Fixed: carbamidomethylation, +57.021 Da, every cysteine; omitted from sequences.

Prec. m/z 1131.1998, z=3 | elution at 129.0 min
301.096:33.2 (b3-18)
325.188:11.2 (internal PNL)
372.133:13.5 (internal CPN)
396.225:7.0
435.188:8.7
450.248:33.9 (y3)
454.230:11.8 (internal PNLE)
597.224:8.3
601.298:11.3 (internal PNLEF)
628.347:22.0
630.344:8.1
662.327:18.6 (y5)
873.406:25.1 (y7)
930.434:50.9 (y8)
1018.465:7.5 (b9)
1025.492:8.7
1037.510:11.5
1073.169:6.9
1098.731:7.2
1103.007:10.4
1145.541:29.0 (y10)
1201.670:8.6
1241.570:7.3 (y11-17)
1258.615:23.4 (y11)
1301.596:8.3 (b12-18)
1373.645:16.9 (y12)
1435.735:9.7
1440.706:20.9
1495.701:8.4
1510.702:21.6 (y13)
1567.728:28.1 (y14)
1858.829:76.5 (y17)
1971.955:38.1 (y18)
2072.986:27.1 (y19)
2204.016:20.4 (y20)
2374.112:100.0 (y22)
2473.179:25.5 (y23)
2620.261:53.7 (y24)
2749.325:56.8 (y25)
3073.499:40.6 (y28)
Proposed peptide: ASCPNLEFVGLMTIGSFGHDLSQGPNPDFQR [confident]
Chemical formula: C148H223N41O47S2
Calculated monoisotopic mass: 3390.5761 Da
Share of listed intensity explained: 84%
Bonds covered: 18 of 30
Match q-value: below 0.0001
Organism: Rattus norvegicus

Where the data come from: Material from Rattus norvegicus was analysed. Digest: trypsin. Spectra were acquired on Q Exactive.